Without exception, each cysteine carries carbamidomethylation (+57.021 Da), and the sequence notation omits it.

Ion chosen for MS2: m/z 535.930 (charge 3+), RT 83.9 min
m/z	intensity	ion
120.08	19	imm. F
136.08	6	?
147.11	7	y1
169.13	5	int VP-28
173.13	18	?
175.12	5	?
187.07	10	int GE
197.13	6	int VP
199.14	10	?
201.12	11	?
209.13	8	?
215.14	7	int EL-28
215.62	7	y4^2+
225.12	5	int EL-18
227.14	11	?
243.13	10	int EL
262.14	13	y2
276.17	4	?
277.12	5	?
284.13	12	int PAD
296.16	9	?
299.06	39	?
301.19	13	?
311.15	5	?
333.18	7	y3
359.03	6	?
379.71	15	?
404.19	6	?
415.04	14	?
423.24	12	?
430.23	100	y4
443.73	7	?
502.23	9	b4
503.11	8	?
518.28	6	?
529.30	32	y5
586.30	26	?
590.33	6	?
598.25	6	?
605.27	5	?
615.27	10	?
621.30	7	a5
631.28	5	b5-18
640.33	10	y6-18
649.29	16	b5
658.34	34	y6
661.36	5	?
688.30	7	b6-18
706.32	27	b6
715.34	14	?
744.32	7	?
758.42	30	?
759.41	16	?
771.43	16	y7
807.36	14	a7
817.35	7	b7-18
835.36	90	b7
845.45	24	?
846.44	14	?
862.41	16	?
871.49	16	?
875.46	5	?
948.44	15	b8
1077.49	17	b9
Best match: ERDTFGELEVPADK [very high, 99%]
Chemical formula: C69H108N18O26
Theoretical neutral mass: 1604.7682 Da
Share of listed intensity explained: 55%
Bonds covered: 10 of 13
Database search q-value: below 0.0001
Source protein: Probable fumarate hydratase, mitochondrial (fum-1, O17214)
Position in protein: 44-57
Protein's organism: Caenorhabditis elegans
Precursor neutral mass: 1604.768 Da

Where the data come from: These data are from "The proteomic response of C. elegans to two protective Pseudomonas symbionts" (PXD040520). Sample origin: Caenorhabditis elegans. The study asks how two protective Pseudomonas isolates from the natural C. elegans microbiota change the host proteome. Wild-type worms were raised on peptone-free medium plates with lawns of P. lurida MYb11, P. fluorescens MYb115 or the control E. coli OP50, and were harvested as young adults, with four biological replicates per diet. The sample: material: whole body; genotype: wild type; treatment: Escherichia coli OP50 (control); time: 12 h post L4 (young adult); medium: peptone-free medium plates. The digest was prepared with trypsin. The spectra come from Orbitrap Fusion Lumos, and fragmentation was by HCD.